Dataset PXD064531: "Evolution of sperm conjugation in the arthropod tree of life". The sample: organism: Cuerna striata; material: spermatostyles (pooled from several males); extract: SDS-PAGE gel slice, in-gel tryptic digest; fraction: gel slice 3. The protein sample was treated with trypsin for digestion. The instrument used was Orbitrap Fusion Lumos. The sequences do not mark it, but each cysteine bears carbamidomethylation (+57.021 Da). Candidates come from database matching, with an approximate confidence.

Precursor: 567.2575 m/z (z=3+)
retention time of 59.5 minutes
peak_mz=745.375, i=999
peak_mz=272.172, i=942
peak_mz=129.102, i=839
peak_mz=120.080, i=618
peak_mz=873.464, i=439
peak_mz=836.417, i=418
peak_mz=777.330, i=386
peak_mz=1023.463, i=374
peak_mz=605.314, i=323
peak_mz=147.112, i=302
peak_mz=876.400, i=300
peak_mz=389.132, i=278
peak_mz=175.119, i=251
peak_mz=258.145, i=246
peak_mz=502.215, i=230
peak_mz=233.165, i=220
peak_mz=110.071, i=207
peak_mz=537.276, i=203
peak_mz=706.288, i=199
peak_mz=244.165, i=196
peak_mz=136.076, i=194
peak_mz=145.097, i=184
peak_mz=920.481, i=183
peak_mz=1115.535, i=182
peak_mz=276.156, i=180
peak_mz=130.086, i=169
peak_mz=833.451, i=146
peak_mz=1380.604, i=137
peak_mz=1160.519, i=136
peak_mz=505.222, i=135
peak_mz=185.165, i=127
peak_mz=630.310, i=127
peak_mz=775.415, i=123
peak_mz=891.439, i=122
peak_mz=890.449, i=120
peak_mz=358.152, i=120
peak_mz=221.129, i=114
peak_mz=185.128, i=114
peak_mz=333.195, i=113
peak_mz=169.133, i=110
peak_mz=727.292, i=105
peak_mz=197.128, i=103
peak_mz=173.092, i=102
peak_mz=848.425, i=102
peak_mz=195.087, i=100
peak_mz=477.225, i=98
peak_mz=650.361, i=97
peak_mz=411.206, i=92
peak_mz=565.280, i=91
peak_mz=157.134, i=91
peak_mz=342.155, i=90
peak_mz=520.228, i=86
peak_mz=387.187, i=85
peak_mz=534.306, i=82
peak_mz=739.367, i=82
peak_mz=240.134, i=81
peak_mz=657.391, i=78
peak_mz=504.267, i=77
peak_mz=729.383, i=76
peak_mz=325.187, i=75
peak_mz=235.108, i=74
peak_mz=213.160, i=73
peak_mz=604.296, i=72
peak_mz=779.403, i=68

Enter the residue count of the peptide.
Residue count: 15.

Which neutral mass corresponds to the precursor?
A neutral mass of 1698.751 Da follows from (m/z − 1.00728) × 3.

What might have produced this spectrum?
ATFYGHFVAGEDEEK
P(correct): 0.99
Also possible: none

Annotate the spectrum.
imm H 110.071
imm F 120.080
y1-H2O 129.102
y1-NH3 130.086
imm Y 136.076
a2 145.097
y1 147.112
b2 173.092
y2-H2O 258.145
y2 276.156
int GHF 342.155
int YGH 358.152
y3-H2O 387.187
y4-H2O 502.215
int FYGH 505.222
y4 520.228
y6 706.288
y7 777.330
y8 876.400
y9 1023.463
y10 1160.519
y12 1380.604

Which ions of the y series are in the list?
y1, y2, y4, y6, y7, y8, y9, y10 and y12.

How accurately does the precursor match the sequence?
The m/z calculates to 567.2581, so the error is -1.1 ppm.

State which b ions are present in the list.
b2.

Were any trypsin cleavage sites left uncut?
Missed cleavages: none.